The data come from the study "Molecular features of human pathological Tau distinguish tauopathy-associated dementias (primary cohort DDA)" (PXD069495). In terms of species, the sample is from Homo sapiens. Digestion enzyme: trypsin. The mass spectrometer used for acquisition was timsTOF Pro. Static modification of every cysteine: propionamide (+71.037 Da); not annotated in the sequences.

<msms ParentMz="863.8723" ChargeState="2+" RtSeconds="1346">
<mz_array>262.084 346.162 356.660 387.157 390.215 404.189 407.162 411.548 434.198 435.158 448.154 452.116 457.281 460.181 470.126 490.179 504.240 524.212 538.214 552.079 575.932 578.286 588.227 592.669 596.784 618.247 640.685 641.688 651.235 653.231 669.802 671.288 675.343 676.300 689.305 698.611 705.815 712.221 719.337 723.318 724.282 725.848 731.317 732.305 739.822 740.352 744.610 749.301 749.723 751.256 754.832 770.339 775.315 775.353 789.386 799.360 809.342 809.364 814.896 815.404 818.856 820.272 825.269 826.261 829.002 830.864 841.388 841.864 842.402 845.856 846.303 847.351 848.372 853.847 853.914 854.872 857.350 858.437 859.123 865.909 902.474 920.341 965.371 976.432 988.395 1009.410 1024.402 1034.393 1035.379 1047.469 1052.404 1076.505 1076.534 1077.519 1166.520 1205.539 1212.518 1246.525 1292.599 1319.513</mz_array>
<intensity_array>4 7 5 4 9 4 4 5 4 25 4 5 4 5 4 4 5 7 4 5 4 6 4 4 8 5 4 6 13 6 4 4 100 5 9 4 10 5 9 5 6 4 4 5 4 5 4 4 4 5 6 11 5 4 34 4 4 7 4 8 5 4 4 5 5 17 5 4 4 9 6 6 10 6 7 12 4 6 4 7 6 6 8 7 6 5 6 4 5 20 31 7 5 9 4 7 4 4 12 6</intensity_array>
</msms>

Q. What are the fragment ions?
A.
* 390.215 = y3
* 407.162 = a4
* 435.158 = b4
* 578.286 = y5
* 651.235 = b6
* 675.343 = y6
* 731.317 = y13-NH3^2
* 739.822 = y13^2
* 789.386 = y7
* 825.269 = b7
* 854.872 = precursor-H2O^2
* 902.474 = y8
* 920.341 = b8-H2O
* 1034.393 = b9-H2O
* 1035.379 = b9-NH3
* 1052.404 = b9
* 1076.505 = y9
* 1205.539 = y10
* 1292.599 = y11
* 1319.513 = b12-H2O

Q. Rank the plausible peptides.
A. M[Oxidation]TGESECLNPSTQSR (secure)

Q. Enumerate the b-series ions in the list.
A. b4, b6, b7 and b9.

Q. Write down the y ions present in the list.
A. y3, y5, y6, y7, y8, y9, y10, y11 and y13.

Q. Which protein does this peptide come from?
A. STE20-like serine/threonine-protein kinase (SLK, Q9H2G2), residues 1206 to 1220.

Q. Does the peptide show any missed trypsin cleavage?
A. None were missed.